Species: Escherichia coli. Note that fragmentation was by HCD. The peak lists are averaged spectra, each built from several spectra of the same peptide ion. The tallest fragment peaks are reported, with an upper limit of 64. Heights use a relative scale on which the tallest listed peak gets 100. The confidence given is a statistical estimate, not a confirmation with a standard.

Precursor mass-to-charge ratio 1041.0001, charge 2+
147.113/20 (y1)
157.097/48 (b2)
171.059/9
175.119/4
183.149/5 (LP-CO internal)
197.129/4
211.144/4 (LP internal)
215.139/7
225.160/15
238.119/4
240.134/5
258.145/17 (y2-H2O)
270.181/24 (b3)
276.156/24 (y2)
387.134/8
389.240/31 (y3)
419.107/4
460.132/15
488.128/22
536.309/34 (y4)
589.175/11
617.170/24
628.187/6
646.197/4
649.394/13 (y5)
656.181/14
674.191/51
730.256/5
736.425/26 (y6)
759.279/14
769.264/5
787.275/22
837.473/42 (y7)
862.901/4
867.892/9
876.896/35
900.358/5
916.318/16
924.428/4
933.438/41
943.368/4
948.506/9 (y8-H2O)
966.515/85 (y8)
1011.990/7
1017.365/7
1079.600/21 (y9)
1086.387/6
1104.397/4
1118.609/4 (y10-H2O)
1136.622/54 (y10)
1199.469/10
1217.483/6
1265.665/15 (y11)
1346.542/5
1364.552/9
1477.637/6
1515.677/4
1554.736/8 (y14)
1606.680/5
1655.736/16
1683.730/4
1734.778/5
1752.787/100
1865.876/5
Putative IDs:
- GVLPC(+57.02)ADCEGIETSLFLEK, probability 0.99
Modifications: carbamidomethylation on C5
Molecular formula: C90H145N21O31S2
Bonds covered: 14 of 18
Protein match: Lipoprotein NlpE (nlpE, P40710)
Position in protein: 47-65
Protein's organism: Escherichia coli